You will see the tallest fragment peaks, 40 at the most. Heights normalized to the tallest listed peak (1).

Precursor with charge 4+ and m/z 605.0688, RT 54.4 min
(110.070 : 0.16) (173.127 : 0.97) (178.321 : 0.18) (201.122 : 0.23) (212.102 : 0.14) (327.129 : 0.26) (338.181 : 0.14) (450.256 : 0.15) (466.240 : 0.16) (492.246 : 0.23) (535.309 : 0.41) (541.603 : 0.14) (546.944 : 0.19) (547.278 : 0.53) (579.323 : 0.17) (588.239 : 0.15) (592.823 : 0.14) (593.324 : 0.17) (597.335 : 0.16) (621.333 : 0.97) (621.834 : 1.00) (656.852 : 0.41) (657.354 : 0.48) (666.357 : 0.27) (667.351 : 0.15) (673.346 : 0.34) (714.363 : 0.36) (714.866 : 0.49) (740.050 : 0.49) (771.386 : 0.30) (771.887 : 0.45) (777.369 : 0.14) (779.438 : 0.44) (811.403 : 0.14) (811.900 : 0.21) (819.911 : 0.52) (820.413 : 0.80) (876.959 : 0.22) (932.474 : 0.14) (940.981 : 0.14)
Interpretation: SLSLHQLPNDAGDAVLEQPTRR
Match confidence: 0.90
Modified residues: none
Molecular formula: C102H169N33O35
Precursor error: +0.1 ppm
Backbone bonds with an ion: 10 of 21
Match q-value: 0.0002
Neutral mass: 2416.246 Da
Residues whose order the peaks leave open: S1-L2, S3-Q6, A14-V15, L16-R22
Annotated peaks: imm H = 110.070; a2 = 173.127; b2 = 201.122; int. PN = 212.102; int. PND = 327.129; int. SLH = 338.181; y7 2+ = 450.256; int. SLHQ = 466.240; y9 2+ = 535.309; y15 3+ = 546.944; y10 2+ = 592.823; y10 2+ isotope = 593.324; y11 2+ = 621.333; y11 2+ isotope = 621.834; y12 2+ = 656.852; y12 2+ isotope = 657.354; b6 = 666.357; y13 2+ = 714.363; y13 2+ isotope = 714.866; y14 2+ = 771.386; y14 2+ isotope = 771.887; b7 = 779.438; y15-NH3 2+ = 811.403; y15-NH3 2+ isotope = 811.900; y15 2+ = 819.911; y15 2+ isotope = 820.413

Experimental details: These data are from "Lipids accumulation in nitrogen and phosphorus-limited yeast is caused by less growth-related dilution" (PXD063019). Species in the dataset: Yarrowia lipolytica and Rhodotorula toruloides. Recorded for this sample: strain: IFO0880; material: cells; method: label-free data-dependent acquisition, Orbitrap Fusion Lumos. Digestion protease: trypsin. Fragmentation was carried out by HCD.